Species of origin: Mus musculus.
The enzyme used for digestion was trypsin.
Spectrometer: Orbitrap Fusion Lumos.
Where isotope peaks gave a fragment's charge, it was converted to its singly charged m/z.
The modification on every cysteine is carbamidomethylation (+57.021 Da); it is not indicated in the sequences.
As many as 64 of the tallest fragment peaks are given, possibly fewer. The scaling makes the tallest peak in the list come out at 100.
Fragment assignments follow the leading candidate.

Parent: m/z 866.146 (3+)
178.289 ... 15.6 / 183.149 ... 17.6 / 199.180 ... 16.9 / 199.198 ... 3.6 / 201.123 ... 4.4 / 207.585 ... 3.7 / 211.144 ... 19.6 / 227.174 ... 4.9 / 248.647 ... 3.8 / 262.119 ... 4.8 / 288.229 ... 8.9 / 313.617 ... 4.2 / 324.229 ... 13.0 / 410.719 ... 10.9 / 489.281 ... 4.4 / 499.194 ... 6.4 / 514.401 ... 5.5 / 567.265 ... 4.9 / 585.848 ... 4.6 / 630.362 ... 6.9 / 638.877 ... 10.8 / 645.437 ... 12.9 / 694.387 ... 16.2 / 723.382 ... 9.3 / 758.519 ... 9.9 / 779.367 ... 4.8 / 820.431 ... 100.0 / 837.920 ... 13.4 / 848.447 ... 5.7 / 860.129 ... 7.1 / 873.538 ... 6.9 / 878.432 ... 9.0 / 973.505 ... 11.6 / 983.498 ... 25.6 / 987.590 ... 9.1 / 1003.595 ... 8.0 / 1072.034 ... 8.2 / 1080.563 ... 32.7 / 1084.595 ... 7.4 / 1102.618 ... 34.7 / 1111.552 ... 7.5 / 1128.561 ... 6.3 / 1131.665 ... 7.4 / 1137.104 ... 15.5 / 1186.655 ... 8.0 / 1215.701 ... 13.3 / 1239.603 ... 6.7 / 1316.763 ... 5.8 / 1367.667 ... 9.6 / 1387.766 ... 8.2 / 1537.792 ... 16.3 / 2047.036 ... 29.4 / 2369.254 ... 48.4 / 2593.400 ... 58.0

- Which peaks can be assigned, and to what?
  internal LP-CO	183.149
a2	199.180
internal LP	211.144
b2	227.174
b3	324.229
y8^2	410.719
y5	489.281
y7	723.382
y8	820.431
y15^2	837.920
y18^2	973.505
y9	983.498
y20-NH3^2	1072.034
y20^2	1080.563
y10	1111.552
y21^2	1137.104
y11	1239.603
y12	1367.667
y14	1537.792
y19	2047.036

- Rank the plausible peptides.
  LLPLLTSALHGLQQQYPAYSGVAR
Conf.: 0.99

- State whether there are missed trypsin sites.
  Missed cleavages: none.

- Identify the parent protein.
  Nucleolar protein 6 (Nol6, Q8R5K4), residues 839 to 862.